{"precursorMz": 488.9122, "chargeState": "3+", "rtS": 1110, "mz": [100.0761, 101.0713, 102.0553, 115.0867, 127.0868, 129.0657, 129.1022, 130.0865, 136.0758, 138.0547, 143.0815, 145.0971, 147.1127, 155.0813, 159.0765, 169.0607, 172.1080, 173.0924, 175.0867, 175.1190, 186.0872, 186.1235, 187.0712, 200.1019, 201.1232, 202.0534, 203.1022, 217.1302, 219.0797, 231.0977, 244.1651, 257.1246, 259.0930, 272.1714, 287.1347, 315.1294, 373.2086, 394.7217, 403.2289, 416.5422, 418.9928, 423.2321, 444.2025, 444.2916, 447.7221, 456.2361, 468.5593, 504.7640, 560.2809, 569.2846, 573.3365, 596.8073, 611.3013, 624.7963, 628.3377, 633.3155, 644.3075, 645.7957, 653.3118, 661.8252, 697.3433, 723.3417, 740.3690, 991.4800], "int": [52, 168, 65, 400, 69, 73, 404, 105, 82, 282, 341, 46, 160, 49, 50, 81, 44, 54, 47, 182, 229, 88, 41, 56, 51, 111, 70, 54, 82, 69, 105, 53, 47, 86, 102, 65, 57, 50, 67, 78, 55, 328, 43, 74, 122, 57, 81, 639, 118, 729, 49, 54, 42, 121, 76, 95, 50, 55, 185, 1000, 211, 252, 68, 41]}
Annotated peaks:
| m/z | ion |
|---|---|
| 175.1190 | y1 +R |
| 272.1714 | y2 +P |
| 394.7217 | y7++ |
| 423.2321 | y8++ +G |
| 504.7640 | y9++ +Y |
| 569.2846 | y10++ +E |
| 633.3155 | y11++ +Q |
| 661.8252 | y12++ +G |
| 697.3433 | y13++ +A |
| 143.0815 | b2 +AA |
| 200.1019 | b3 +G |
| 560.2809 | y10-H2O++ |
| 624.7963 | y11-NH3++ |
| 653.3118 | y12-NH3++ |
| 115.0867 | a2 |
| 172.1080 | a3 |
| 129.0657 | internal AG |
| 159.0765 | internal GT |
| 186.0872 | internal GQ |
| 203.1022 | internal TT |
| 257.1246 | internal AGQ |
| 315.1294 | internal GQE |
| 101.0713 | imm. Q |
| 102.0553 | imm. E |
| 136.0758 | imm. Y |
Best candidate: AAGQEYGTTTGRPR (very high)
Mass error: +2.1 ppm | Cleavages seen: 9 of 13 | Stretches of unproven order: T8-R12

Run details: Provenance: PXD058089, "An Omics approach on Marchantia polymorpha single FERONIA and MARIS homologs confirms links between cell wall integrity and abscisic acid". Sample from Marchantia polymorpha. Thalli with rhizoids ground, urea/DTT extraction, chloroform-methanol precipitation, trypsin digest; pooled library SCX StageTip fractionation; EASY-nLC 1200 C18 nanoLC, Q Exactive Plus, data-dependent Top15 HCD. Recorded for this sample: run type: fraction series; material: thallus with rhizoids; pooled conditions: Tak-1, Tak-2, Mpfer-1, Mpmri-1; extract: strong cation exchange fractionation; fraction: SCX fraction 7. The protease here was trypsin. Fragment spectra were generated by HCD and measured on Q Exactive Plus.